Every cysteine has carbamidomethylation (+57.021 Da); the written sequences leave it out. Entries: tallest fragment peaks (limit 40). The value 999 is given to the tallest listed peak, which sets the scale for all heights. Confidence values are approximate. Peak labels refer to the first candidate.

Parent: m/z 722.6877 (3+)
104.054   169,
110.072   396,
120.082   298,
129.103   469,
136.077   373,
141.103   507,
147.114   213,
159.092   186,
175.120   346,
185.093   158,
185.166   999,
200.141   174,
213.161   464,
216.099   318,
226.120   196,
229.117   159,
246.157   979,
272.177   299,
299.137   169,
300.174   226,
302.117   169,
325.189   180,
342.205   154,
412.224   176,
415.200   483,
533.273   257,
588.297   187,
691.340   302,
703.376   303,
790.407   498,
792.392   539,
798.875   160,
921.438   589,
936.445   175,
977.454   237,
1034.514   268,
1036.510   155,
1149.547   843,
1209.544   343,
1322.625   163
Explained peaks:
* 104.054 = M immonium
* 110.072 = H immonium
* 175.120 = y1
* 185.166 = a2
* 213.161 = b2
* 229.117 = int VE
* 246.157 = y2
* 342.205 = b3
* 415.200 = y4-NH3
* 533.273 = y5
* 703.376 = y7
* 790.407 = y8
* 798.875 = y15²⁺
* 977.454 = y18²⁺
* 1209.544 = y12
* 1322.625 = y13
Hits:
1. IVEIDHHIGCAMSGLTADAR [99%]
Molecular formula: C90H148N28O30S2; Theoretical neutral mass: 2165.0358 Da; Backbone bonds with an ion: 10 of 19; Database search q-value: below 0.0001; Measured neutral mass: 2165.041 Da

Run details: Species of origin: Candida albicans. Recorded for this sample: material: isolated mitochondria; extract: FASP trypsin digest. Digestion was done with trypsin. Instrument: LTQ Orbitrap Elite, HCD.